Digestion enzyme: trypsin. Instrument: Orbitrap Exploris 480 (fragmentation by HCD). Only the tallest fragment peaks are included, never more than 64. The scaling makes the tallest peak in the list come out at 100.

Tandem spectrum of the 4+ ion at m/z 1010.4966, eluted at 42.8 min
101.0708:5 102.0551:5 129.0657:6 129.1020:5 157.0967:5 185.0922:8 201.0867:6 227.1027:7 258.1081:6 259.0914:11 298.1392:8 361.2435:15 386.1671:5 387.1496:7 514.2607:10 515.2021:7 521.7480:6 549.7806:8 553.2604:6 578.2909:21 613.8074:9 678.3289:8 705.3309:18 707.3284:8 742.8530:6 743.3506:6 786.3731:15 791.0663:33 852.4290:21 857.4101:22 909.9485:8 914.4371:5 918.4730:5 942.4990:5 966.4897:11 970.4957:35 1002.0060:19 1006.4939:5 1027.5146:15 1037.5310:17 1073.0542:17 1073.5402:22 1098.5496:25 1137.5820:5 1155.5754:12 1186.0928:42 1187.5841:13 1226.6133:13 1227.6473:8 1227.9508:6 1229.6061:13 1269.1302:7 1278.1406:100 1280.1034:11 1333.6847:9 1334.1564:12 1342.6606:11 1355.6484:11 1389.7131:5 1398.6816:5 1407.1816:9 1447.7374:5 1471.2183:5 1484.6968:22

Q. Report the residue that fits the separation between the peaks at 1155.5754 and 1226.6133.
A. The gap amounts to 71.0379; the matching residue is alanine (A) at residue mass 71.0371.

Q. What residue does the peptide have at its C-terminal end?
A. Lysine, i.e. K.

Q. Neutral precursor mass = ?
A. 4037.957 Da = 4 × (m/z − 1.00728).

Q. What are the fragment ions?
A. y3 +TLK 361.2435; y14++ 852.4290; y15++ +D 909.9485; y16++ +L 966.4897; y17++ +A 1002.0060; y18++ +A 1037.5310; y19++ +A 1073.0542; y20++ +E 1137.5820; y21++ +P 1186.0928; y21+++ 791.0663; y22++ +S 1229.6061; y23++ +P 1278.1406; y24++ +E 1342.6606; y25++ +E 1407.1816; y27++ +GA 1471.2183; b7 786.3731; b8 +A 857.4101; b9 +L 970.4957; b10 +G 1027.5146; b10++ 514.2607; b11 +A 1098.5496; b11++ 549.7806; b12 +G 1155.5754; b12++ 578.2909; b13 +A 1226.6133; b13++ 613.8074; b14 +E 1355.6484; b14++ 678.3289; b15 +E 1484.6968; b15++ 742.8530; y1-H2O 129.1020; y23-H2O++ 1269.1302; y24-NH3++ 1334.1564; y25-NH3++ 1398.6816; a9 942.4990; internal-GA-CO 101.0708; internal-GA 129.0657; internal-PS-CO 157.0967; internal-PS 185.0922; internal-AE 201.0867; internal-EP 227.1027; internal-ADA 258.1081; internal-EE 259.0914; internal-PEA 298.1392; internal-GAEE 387.1496; internal-PSPEAA 553.2604; imm(E) 102.0551; b15++ iso1 743.3506

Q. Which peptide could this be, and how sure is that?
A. ISRENADALGAGAEEPSPEAAALDENATLEERVWDTLK
Confidence: 99%
Could also be: none found

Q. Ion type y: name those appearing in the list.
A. y3, y14, y15, y16, y17, y18, y19, y20, y21, y22, y23, y24, y25 and y27.

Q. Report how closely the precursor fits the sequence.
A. m/z (calc) = 1010.4936; error = +2.9 ppm.

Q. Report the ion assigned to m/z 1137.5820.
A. Ion y20++ is the peak at m/z 1137.5820: the last 20 residues (EAAALDENATLEERVWDTLK), charge 2+.

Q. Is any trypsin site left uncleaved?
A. Missed cleavages: 2; C-terminal to R3 and R32.